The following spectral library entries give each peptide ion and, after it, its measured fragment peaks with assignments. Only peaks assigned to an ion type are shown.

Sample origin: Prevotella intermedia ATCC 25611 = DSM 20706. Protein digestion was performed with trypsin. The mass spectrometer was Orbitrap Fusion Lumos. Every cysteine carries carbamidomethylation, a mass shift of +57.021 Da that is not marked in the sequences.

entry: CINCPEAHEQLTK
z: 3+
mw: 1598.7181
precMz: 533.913
MZ: [110.071,129.102,130.086,133.043,147.113,227.103,246.127,247.086,248.161,274.122,275.081,378.207,388.165,413.725,489.303,526.773,528.244,528.577,598.278,606.788,607.290,618.346,655.297,663.810,664.311,692.300,755.405,826.442,955.485,1052.537]
height: [5,8,6,19,11,4,100,8,10,10,19,4,7,5,4,27,5,5,6,12,13,8,8,15,20,4,11,13,4,40]
annotation: ["immonium H","y1-H2O","y1-NH3","a1","y1","PE internal","a2","NC-CO internal","y2","b2","NC internal","y6(2+)","b3","y7(2+)","y4","y9(2+)","precursor-NH3(3+)","precursor-NH3(3+) iso1","y10-NH3(2+)","y10(2+)","y10(2+) iso1","y5","y11-NH3(2+)","y11(2+)","y11(2+) iso1","PEAHEQ internal","y6","y7","y8","y9"]
Certainty: high